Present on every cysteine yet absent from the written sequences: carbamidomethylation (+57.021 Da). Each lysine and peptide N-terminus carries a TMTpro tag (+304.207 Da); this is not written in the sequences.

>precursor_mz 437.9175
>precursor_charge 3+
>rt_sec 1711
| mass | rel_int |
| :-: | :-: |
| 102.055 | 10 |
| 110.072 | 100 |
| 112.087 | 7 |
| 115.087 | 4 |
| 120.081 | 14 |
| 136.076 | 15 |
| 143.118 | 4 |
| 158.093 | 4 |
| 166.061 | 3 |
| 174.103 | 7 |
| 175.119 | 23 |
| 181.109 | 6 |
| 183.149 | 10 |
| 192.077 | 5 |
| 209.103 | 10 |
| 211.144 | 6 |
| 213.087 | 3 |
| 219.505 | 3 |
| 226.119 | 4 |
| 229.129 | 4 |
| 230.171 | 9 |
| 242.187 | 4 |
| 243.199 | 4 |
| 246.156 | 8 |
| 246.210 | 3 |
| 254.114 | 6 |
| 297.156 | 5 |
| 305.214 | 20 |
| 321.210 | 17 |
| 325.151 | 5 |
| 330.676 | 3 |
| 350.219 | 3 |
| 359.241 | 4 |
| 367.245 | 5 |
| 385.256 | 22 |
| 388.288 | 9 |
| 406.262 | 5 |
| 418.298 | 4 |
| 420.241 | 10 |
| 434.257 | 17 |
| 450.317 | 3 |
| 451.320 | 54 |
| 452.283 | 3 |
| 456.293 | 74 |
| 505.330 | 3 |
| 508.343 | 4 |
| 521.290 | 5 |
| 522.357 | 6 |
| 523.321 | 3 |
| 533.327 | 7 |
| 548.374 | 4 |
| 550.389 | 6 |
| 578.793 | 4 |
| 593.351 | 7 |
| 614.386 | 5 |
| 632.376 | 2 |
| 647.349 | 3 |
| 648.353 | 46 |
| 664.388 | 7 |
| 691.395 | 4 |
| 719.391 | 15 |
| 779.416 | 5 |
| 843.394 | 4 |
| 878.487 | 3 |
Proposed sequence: EVDAHPIRA (prob. 75%); alternatively EVDAHPLRA (prob. 25%)
Leucine and isoleucine cannot be told apart here.
Observed mass: 1310.731 Da
Explained peaks (first sequence): imm. E at 102.055; imm. H at 110.072; imm. R-NH3 at 112.087; int(AH-CO) at 181.109; int(PI-CO) at 183.149; int(AH) at 209.103; int(PI) at 211.144; y2-NH3 at 229.129; y2 at 246.156; intact tag at 305.214; y3 at 359.241; int(PIR) at 367.245; a1 at 406.262; b1 at 434.257; y4 at 456.293; a2 at 505.330; b2 at 533.327; y5 at 593.351; b3 at 648.353; y6 at 664.388; a4 at 691.395; b4 at 719.391; y7 at 779.416; y8 at 878.487

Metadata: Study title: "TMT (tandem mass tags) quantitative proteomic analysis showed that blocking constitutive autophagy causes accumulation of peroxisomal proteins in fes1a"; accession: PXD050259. The sample was obtained from Arabidopsis thaliana. The sample: material: seedlings; medium: MS solid medium. The protease here was trypsin. The measurements used Q Exactive HF as the mass spectrometer and HCD for fragmentation.